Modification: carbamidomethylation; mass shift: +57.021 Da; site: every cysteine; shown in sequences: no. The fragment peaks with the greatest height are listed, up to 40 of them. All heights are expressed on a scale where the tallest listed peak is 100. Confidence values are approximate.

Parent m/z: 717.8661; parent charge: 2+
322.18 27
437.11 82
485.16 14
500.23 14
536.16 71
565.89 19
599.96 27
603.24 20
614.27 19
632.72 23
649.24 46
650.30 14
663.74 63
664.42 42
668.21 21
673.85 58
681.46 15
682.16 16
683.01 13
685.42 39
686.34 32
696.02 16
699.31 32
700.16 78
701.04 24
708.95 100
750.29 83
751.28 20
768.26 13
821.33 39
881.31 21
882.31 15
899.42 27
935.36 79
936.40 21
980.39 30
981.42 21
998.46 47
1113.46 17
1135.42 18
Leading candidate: VAESLNATLVDM(ox)R
ID confidence: confident, 99%
Mods: oxidation on M12
Theoretical neutral mass: 1433.7184 Da
Error: -0.5 ppm
Share of listed intensity explained: 62%
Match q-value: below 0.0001
Peak assignments:
322.18 27 y2
437.11 82 y3
485.16 14 unknown
500.23 14 b5
536.16 71 y4
565.89 19 unknown
599.96 27 unknown
603.24 20 unknown
614.27 19 b6
632.72 23 y11²⁺
649.24 46 y5
650.30 14 y5 13C
663.74 63 unknown
664.42 42 unknown
668.21 21 b7-NH3 or y12²⁺
673.85 58 unknown
681.46 15 unknown
682.16 16 unknown
683.01 13 unknown
685.42 39 b7
686.34 32 unknown
696.02 16 unknown
699.31 32 unknown
700.16 78 unknown
701.04 24 unknown
708.95 100 prec-H2O²⁺
750.29 83 y6
751.28 20 y6 13C
768.26 13 b8-H2O
821.33 39 y7
881.31 21 b9-H2O
882.31 15 b9-H2O 13C
899.42 27 b9
935.36 79 y8
936.40 21 y8 13C
980.39 30 unknown
981.42 21 unknown
998.46 47 b10
1113.46 17 b11
1135.42 18 y10

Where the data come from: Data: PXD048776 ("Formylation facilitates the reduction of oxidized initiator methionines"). The sample was obtained from Escherichia coli. The enzyme used for digestion was trypsin. Tandem mass spectra were obtained by CID. Fragment tolerance: 0.5 m/z.